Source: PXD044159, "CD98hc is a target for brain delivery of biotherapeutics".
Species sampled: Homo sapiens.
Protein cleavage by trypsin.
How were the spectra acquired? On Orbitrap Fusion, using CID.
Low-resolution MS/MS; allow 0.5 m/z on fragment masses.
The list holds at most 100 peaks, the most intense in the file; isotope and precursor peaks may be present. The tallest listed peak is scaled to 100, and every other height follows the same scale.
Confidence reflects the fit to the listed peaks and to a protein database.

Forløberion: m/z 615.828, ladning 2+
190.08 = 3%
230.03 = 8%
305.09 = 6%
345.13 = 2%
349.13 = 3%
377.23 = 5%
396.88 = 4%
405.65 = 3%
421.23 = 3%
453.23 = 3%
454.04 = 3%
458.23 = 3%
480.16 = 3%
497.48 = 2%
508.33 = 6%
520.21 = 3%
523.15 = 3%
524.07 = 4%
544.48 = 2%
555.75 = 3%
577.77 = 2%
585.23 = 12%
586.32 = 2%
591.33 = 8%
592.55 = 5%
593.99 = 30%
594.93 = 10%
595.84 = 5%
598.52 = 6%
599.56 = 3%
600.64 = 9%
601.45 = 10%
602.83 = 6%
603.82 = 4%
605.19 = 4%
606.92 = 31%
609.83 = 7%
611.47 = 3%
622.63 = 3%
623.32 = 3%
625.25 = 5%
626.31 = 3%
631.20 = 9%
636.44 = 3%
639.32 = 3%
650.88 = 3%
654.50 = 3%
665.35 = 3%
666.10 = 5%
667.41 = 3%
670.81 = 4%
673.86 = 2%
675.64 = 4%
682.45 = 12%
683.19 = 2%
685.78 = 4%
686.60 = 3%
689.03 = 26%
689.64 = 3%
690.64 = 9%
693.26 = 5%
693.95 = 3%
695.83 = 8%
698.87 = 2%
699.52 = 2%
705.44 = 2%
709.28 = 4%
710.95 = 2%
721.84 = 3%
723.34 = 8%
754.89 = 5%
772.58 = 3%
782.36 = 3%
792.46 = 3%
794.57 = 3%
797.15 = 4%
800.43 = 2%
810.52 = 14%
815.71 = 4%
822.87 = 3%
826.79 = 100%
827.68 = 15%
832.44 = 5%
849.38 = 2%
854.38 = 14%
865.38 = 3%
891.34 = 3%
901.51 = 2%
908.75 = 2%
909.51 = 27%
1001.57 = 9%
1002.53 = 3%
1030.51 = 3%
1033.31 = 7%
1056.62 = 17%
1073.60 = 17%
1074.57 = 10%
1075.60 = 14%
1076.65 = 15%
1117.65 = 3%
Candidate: [+229.1629]-FMSNTVFR [0.99]
Chemical formula: C53[13C]4H88N13[15N]O14S; Bonds covered: 7 of 7; Protein: Phosphatidylinositol 4-phosphate 5-kinase type-1 gamma (PIP5K1C, O60331); Protein positions: 438-445; Protein's organism: Homo sapiens; Observed mass: 1229.641 Da; Residues whose order the peaks leave open: none
Annotation: b1 (377.23), y3 (421.23), b2 (508.33), prec-H2O++ (606.92), y5 (636.44), y6-H2O (705.44), b4 (709.28), y6 (723.34), b5-H2O (792.46), b5 (810.52), y7 (854.38), b6 (909.51), b7 (1056.62)